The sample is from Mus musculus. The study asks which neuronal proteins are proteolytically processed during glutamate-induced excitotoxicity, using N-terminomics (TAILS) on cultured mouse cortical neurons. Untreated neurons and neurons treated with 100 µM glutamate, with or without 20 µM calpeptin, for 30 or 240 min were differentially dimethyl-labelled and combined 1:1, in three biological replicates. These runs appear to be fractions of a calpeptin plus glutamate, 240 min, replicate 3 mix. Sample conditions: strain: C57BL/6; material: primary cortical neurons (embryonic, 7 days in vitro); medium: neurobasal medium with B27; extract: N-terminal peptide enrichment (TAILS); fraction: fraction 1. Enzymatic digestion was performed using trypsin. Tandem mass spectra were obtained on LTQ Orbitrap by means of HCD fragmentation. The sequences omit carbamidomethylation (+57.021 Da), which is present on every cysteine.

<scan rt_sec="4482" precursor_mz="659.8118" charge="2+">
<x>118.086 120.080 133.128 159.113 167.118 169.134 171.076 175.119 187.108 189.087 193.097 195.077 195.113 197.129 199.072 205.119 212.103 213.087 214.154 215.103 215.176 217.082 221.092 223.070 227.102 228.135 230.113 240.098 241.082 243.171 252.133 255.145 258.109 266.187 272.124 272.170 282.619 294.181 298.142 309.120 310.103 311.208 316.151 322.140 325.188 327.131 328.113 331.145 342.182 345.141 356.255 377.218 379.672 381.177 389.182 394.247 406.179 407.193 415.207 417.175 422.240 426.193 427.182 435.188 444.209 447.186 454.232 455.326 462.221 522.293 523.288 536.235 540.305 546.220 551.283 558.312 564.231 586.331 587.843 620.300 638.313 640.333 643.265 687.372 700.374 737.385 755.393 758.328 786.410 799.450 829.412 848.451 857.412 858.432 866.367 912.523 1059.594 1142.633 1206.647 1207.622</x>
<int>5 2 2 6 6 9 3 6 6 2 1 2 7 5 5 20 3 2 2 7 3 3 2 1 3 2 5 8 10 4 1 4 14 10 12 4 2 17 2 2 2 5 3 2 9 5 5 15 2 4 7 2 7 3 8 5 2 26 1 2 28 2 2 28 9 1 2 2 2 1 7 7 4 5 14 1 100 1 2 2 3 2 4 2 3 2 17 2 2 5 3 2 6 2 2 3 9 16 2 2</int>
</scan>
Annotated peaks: 118.09 is y1+ +V | 205.12 is y2+ +S | 462.22 is y4+ +QE | 755.39 is y7+ +PPV | 215.10 is b2+ +(+28.03)-AD | 272.12 is b3+ +G | 435.19 is b4+ +Y | 564.23 is b5+ +E | 857.41 is b8+ +PPV | 316.15 is y3-H2O+ | 444.21 is y4-H2O+ | 640.33 is y6-H2O+ | 737.39 is y7-H2O+ | 417.18 is b4-H2O+ | 546.22 is b5-H2O+ | 187.11 is a2+ | 407.19 is a4+ | 536.24 is a5+ | 829.41 is a8+ | 294.18 is int PPV | 325.19 is int PVQ | 327.13 is int QES-H2O | 345.14 is int QES | 422.24 is int PPVQ | 447.19 is int GYEP | 454.23 is int PVQE | 551.28 is int PPVQE | 638.31 is int PPVQES
Likeliest peptide: (+28.03)-ADGYEPPVQESV (prob. 0.90)
Modified residues: dimethylation on the N-terminus
Calculated mass: 1317.6089 Da
Precursor error: +0.1 ppm
Intensity explained: 54%
Backbone bonds with an ion: 7 of 11
Neutral mass: 1317.609 Da
Residues the ladder does not order: A1-D2, P6-V8, Q9-E10